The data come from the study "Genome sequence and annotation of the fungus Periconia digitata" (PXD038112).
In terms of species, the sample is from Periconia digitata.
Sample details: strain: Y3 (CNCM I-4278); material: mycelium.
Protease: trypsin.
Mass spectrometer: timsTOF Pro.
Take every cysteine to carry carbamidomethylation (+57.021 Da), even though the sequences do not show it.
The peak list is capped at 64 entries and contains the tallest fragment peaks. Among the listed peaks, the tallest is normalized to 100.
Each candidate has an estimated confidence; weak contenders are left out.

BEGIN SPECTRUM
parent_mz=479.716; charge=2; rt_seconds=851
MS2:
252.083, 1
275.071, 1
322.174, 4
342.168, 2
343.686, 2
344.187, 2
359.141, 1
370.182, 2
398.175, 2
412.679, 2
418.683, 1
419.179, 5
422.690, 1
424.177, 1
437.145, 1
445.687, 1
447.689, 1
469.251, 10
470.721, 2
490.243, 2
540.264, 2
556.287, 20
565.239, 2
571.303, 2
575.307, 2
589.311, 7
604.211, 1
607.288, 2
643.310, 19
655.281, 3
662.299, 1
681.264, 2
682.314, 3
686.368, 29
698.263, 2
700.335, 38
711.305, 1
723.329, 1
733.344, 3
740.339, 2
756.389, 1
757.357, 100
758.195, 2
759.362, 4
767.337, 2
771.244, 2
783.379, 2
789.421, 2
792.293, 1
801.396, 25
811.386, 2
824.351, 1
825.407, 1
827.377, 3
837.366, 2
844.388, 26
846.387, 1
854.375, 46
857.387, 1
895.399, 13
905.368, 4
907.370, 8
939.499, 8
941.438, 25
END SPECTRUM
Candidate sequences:
1) NSGGSSFFR 99%
Mods: none
Bond coverage: 6 of 8
Protein match: Cell division control protein 48 (PDIGIT_LOCUS14113, A0A9W4XYZ5)
Residues: 785-793
Species: Periconia digitata
Measured neutral mass: 957.417 Da
Order taken from the database: F7-R9
Explained peaks:
469.25	y3
556.29	y4
643.31	y5
700.34	y6
757.36	y7
844.39	y8